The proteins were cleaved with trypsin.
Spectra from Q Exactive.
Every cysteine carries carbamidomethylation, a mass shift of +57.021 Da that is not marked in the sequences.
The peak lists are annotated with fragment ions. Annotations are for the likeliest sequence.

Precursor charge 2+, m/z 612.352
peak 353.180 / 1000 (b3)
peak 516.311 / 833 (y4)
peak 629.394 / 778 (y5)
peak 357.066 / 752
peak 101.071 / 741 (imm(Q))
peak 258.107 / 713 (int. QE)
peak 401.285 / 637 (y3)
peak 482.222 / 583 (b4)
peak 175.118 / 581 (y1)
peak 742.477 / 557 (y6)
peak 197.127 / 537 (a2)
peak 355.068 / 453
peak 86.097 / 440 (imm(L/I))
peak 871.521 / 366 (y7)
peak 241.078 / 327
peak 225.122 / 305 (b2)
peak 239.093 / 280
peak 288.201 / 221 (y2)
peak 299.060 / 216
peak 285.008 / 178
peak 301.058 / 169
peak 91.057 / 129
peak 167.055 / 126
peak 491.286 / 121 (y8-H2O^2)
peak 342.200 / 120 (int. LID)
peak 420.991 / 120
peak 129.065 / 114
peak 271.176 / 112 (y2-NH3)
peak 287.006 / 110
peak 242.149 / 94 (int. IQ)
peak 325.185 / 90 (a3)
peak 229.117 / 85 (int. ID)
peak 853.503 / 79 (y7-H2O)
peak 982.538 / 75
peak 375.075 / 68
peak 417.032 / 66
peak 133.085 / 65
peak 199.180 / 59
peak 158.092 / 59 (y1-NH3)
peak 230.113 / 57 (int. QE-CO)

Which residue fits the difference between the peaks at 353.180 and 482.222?
The step is 129.042; glutamate (E) has residue mass 129.043 and matches it.

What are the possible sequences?
[Gln->pyro-Glu]-QIQELIDLLR
Certainty: 99%